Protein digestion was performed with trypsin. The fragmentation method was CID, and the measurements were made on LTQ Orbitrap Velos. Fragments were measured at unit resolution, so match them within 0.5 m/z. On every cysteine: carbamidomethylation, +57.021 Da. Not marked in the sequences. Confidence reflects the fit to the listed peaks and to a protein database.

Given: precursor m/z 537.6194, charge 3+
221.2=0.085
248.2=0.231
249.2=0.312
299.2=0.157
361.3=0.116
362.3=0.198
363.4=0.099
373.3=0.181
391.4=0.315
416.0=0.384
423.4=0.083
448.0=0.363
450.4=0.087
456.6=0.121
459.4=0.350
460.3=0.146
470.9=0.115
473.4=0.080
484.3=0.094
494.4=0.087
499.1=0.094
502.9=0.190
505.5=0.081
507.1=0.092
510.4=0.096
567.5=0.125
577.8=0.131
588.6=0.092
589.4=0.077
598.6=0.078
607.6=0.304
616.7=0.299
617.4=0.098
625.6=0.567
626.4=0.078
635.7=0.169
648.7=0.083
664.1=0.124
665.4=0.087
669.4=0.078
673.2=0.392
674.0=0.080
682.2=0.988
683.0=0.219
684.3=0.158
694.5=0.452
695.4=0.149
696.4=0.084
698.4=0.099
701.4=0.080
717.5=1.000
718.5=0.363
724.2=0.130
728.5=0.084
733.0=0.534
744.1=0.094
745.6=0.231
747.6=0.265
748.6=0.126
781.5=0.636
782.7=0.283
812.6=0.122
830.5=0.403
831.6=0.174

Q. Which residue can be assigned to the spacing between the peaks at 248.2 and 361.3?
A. Delta = 113.1; match: leucine or isoleucine (L/I) (residue mass 113.1).

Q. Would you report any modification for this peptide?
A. Yes, it bears oxidation on M10.

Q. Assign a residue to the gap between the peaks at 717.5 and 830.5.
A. The gap is 113.0, which matches leucine or isoleucine (L/I), residue mass 113.1.

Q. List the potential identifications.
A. TFLPEEISSM(+15.99)VLTK
Certainty: 0.99

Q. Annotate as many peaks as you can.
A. 248.2 y2+, 361.3 y3+, 607.6 y5+, 694.5 y6+, 781.5 y7+, 391.4 y7++, 448.0 y8++, 625.6 y11++, 682.2 y12++, 249.2 b2+, 362.3 b3+, 717.5 b6+, 830.5 b7+, 416.0 b7++, 502.9 b9++, 733.0 b13++, 221.2 a2+, 459.4 b4+ or b8++, 695.4 y6+ 13C, 718.5 b6+ 13C, 782.7 y7+ 13C, 831.6 b7+ 13C

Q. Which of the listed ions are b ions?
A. b2, b3, b6, b7, b9 and b13.

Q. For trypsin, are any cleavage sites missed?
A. Zero.